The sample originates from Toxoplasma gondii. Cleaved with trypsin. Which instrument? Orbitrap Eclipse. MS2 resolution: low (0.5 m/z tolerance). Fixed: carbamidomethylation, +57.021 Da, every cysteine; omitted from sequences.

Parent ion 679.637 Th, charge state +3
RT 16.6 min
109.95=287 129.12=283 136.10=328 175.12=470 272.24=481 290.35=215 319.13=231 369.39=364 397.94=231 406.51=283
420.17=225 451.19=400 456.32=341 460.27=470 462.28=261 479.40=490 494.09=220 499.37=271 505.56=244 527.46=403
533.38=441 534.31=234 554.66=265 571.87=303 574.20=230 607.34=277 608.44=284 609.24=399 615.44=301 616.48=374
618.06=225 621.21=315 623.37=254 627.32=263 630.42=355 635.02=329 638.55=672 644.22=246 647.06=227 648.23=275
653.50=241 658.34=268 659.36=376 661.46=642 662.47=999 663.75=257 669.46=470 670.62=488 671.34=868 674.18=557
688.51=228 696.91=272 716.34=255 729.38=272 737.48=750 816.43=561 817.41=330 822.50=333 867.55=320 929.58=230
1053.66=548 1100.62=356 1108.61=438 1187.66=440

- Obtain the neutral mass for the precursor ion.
  With 1.00728 as the proton mass, (m/z − 1.00728) × 3 = 2035.889 Da.

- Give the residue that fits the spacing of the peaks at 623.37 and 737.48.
  Between the peaks lies a gap of 114.11, matching asparagine (N), for which the residue mass is 114.04.

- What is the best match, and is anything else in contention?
  HGNAAGDNLSGGGLSAGEHCR
Confidence: 0.99

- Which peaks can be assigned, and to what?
  y1 at 175.12; b8^2 at 369.39; b5 at 451.19; y9^2 at 494.09; b13^2 at 554.66; y19^3 at 615.44; b7 at 623.37; y5 at 658.34; y6 at 729.38; b8 at 737.48; y7 at 816.43; y7 M+1 at 817.41; y8 at 929.58; y11 at 1100.62; b13 at 1108.61; y12 at 1187.66

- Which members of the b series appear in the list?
  b5, b7, b8 and b13.

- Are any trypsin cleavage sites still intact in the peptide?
  Count: 0.